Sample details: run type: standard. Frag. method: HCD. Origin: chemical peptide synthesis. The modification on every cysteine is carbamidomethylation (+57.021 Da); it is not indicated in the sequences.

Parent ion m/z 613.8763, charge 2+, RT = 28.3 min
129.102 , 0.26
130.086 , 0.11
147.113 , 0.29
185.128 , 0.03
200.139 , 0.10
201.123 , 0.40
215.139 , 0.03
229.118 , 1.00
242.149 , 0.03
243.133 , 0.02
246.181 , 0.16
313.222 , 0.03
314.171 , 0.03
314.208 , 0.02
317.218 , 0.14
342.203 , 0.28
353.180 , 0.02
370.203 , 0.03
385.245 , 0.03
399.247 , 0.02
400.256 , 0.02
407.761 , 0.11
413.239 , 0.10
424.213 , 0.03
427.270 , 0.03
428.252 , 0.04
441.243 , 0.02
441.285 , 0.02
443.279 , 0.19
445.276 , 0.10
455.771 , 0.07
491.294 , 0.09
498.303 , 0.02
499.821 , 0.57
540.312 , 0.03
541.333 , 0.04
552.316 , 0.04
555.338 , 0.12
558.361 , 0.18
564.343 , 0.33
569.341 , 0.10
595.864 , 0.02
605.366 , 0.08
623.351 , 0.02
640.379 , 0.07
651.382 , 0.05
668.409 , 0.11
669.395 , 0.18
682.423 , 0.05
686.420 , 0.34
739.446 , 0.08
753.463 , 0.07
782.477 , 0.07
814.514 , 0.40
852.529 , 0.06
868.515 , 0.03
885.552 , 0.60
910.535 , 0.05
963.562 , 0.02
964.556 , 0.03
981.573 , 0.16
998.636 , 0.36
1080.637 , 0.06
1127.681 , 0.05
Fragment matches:
147.113	y1 +K
246.181	y2 +V
317.218	y3 +A
445.276	y4 +Q
558.361	y5 +L
686.420	y6 +Q
814.514	y7 +K
407.761	y7(2+)
885.552	y8 +A
443.279	y8(2+)
998.636	y9 +I
499.821	y9(2+)
1127.681	y10 +E
564.343	y10(2+)
229.118	b2 +VE
342.203	b3 +I
413.239	b4 +A
541.333	b5 +K
669.395	b6 +Q
782.477	b7 +L
910.535	b8 +Q
455.771	b8(2+)
981.573	b9 +A
491.294	b9(2+)
1080.637	b10 +V
129.102	y1-H2O
130.086	y1-NH3
427.270	y4-H2O
428.252	y4-NH3
399.247	y7-NH3(2+)
555.338	y10-H2O(2+)
651.382	b6-H2O
963.562	b9-H2O
201.123	a2
314.208	a3
385.245	a4
605.366	p-NH3(2+)
185.128	IA internal
200.139	AK internal
215.139	EI-CO internal
242.149	QL internal
243.133	EI internal
313.222	IAK internal
314.171	EIA internal
441.243	QLQA internal
441.285	IAKQ internal
498.303	KQLQ internal
Best candidate: VEIAKQLQAVK
Certainty: firm
Formula: C55H99N15O16
Monoisotopic mass: 1225.7394 Da
Share of listed intensity explained: 90%
Bond coverage: 10 of 10
Precursor neutral mass: 1225.738 Da
Stretches of unproven order: none